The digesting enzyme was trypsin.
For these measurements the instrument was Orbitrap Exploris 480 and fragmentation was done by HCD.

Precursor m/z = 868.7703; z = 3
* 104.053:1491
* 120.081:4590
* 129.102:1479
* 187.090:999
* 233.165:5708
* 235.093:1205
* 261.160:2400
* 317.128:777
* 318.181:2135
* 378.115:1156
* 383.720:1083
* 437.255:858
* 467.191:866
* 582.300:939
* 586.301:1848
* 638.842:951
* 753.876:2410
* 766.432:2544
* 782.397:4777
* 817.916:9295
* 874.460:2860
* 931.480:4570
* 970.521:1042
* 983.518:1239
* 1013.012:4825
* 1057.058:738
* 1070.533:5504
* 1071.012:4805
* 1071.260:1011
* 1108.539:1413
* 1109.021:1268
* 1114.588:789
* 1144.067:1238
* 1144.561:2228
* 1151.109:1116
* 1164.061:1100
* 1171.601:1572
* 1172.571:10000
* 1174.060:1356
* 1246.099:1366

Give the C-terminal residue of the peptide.
Residue: lysine (K).

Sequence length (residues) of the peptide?
Peptide length = 24 residues.

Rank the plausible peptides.
LFGFDYNIAGTEIGGPADYRGSRK, probability 0.99

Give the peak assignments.
120.081 (imm(F)) | 129.102 (y1-H2O+) | 233.165 (a2+) | 261.160 (b2+) | 318.181 (b3+) | 383.720 (y6++) | 467.191 (FGFD internal) | 582.300 (y11++) | 638.842 (y12++) | 766.432 (y6+) | 782.397 (y15++) | 817.916 (y16++) | 874.460 (y17++) | 931.480 (y18++) | 1013.012 (y19++) | 1070.533 (y20++) | 1071.012 (b20-NH3++) | 1144.067 (y21++) | 1144.561 (y21++ M+1) | 1164.061 (y22-NH3++) | 1172.571 (y22++) | 1246.099 (y23++)

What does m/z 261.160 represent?
Ion: b2+. m/z: 261.160. Corresponds to the first 2 residues (LF), charge 1+.

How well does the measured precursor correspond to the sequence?
With a calculated m/z of 868.7662, the error comes to +4.7 ppm.